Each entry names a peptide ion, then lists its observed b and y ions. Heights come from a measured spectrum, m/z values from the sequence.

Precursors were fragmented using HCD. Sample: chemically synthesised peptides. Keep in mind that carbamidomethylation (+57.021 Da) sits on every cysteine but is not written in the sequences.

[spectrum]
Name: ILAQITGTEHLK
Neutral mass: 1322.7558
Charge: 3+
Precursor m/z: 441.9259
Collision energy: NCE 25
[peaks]
147.11		9 [y1]
227.18		67 [b2]
260.20		8 [y2]
263.65		1 [y4++]
298.21		7 [b3]
314.18		1 [y5++]
342.69		8 [y6++]
393.21		17 [y7++]
397.26		9 [y3]
426.27		31 [b4]
449.75		16 [y8++]
513.78		19 [y9++]
526.30		8 [y4]
532.79		4 [b10++]
539.36		9 [b5]
549.30		100 [y10++]
605.84		50 [y11++]
627.35		11 [y5]
684.37		74 [y6]
697.42		1 [b7]
785.42		89 [y7]
898.50		59 [y8]
1026.56		3 [y9]
1064.57		1 [b10]
1097.59		1 [y10]

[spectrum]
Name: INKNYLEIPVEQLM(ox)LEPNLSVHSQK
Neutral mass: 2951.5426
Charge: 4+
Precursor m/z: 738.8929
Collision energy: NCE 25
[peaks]
147.11		1 [y1]
228.13		3 [b2]
275.17		1 [y2]
356.23		1 [b3]
362.20		5 [y3]
373.71		2 [b6++]
399.73		1 [y7++]
438.23		18 [b7++]
494.78		13 [b8++]
499.26		6 [y4]
504.60		4 [y13+++]
505.27		27 [y9++]
543.30		5 [b9++]
547.29		3 [y14+++]
569.80		3 [y10++]
590.30		2 [y15+++]
592.84		2 [b10++]
598.33		3 [y5]
626.34		6 [y11++]
633.34		7 [b5]
655.68		100 [y17+++]
685.36		8 [y6]
693.37		11 [y18+++]
699.86		15 [y12++]
721.39		5 [b12++]
746.42		8 [b6]
756.40		12 [y13++]
798.45		2 [y7]
820.43		8 [y14++]
828.43		2 [y21+++]
875.46		47 [b7]
884.95		16 [y15++]
912.49		2 [y8]
934.48		11 [y16++]
972.51		6 [b16++]
983.01		92 [y17++]
988.55		36 [b8]
1009.54		28 [y9]
1039.55		3 [y18++]
1138.59		5 [y10]
1184.67		2 [b10]
1251.67		3 [y11]

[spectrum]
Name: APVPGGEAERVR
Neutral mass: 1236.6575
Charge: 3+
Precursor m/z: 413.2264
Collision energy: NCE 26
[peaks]
169.10		10 [b2]
175.12		1 [y1]
268.17		4 [b3]
315.69		1 [y5++]
365.22		1 [b4]
408.72		1 [y7++]
430.29		1 [y3]
437.23		3 [y8++]
485.76		100 [y9++]
535.29		15 [y10++]
583.82		5 [y11++]
630.37		1 [y5]
816.43		1 [y7]
873.45		1 [y8]
970.51		1 [y9]

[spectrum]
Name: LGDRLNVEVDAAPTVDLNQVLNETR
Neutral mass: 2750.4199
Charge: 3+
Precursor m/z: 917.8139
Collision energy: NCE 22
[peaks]
175.12		8 [y1]
276.17		6 [y2]
405.21		7 [y3]
449.24		7 [b8++]
498.78		6 [b9++]
519.25		22 [y4]
556.29		24 [b10++]
591.81		36 [b11++]
601.31		5 [y10++]
627.33		29 [b12++]
632.34		24 [y5]
701.37		3 [y12++]
726.38		6 [b14++]
731.40		19 [y6]
749.90		100 [y13++]
768.44		6 [b7]
775.91		5 [b15++]
785.42		17 [y14++]
833.43		11 [b16++]
859.46		8 [y7]
897.48		10 [b8]
973.51		19 [y8]
1011.02		12 [b19++]
1060.55		11 [b20++]
1111.57		7 [b10]
1117.09		6 [b21++]
1182.61		7 [b11]
1201.62		15 [y10]
1238.64		8 [b23++]
1253.65		64 [b12]
1401.73		6 [y12]
1498.79		34 [y13]

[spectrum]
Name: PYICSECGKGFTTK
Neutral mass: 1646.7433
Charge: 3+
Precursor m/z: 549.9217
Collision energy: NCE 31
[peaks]
147.11		17 [y1]
248.16		13 [y2]
261.12		60 [b2]
277.15		7 [y5++]
341.20		2 [y6++]
349.21		9 [y3]
369.71		2 [y7++]
374.21		9 [b3]
449.73		9 [y8++]
496.28		2 [y4]
514.25		3 [y9++]
534.24		6 [b4]
553.30		21 [y5]
576.74		1 [b10++]
621.27		3 [b5]
637.78		100 [y11++]
650.28		1 [b11++]
681.39		5 [y6]
694.32		100 [y12++]
738.41		16 [y7]
750.31		3 [b6]
751.33		2 [b13++]
775.85		57 [y13++]
898.45		14 [y8]
1027.49		7 [y9]
1114.52		26 [y10]
1274.55		13 [y11]

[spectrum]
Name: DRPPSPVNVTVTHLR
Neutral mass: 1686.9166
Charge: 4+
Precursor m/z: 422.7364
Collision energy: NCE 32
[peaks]
175.12		34 [y1]
213.13		6 [y3++]
263.66		12 [y4++]
272.14		28 [b2]
288.20		11 [y2]
313.19		6 [y5++]
325.67		22 [b6++]
363.72		17 [y6++]
369.19		63 [b3]
375.20		6 [b7++]
379.22		15 [y10+++]
408.23		5 [y11+++]
413.25		6 [y7++]
425.26		20 [y3]
470.27		13 [y8++]
519.81		4 [y9++]
526.31		58 [y4]
553.27		100 [b5]
568.33		11 [y10++]
625.38		37 [y5]
726.43		99 [y6]
749.39		3 [b7]
825.49		14 [y7]
939.54		26 [y8]
1038.61		4 [y9]

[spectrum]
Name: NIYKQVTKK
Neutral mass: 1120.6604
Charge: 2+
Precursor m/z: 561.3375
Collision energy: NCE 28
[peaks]
147.11		24 [y1]
228.13		40 [b2]
275.21		10 [y2]
366.24		1 [y6++]
376.26		9 [y3]
391.20		10 [b3]
447.77		32 [y7++]
475.32		6 [y4]
488.28		1 [b8++]
504.32		17 [y8++]
519.29		6 [b4]
603.38		16 [y5]
647.35		7 [b5]
731.48		28 [y6]
746.42		10 [b6]
847.47		10 [b7]
894.54		100 [y7]
975.56		11 [b8]